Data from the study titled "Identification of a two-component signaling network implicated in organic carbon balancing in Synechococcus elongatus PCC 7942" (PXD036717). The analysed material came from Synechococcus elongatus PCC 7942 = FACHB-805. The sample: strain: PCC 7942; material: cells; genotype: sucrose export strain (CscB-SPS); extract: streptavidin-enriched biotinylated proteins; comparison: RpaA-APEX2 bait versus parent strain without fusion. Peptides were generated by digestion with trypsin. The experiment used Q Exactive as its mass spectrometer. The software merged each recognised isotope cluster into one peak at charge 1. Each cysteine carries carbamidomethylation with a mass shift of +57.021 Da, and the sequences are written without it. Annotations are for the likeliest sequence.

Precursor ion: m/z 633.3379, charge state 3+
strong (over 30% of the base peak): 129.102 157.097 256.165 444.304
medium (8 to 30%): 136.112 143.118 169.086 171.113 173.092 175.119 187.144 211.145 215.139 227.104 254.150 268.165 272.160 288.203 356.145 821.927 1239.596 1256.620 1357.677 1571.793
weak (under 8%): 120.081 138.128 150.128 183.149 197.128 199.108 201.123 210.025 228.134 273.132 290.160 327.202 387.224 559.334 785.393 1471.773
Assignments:
* 175.119 = y1+
* 288.203 = y2+
* 444.304 = y3+
* 559.334 = y4+
* 1256.620 = y10+
* 1357.677 = y11+
* 1571.793 = y13+
* 821.927 = y14++
* 157.097 = b2+
* 256.165 = b3+
* 327.202 = b4+
* 785.393 = y6-NH3+
* 1239.596 = y10-NH3+
* 129.102 = a2+
* 143.118 = int. VA-CO
* 171.113 = int. VA
* 173.092 = int. AT
* 187.144 = int. TL-CO
* 197.128 = int. TL-H2O
* 199.108 = int. TP
* 215.139 = int. TL
* 227.104 = int. PE
* 254.150 = int. VAT-H2O
* 272.160 = int. VAT
* 356.145 = int. PEE
* 387.224 = int. ATLT
Suggested sequence: GVVATLTPEEVNEDRLR, 0.99
Modifications: none | Matched intensity: 83% | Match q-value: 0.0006 | Protein match: Band 7 protein (SEA0026, Q54705) | Protein positions: 167-183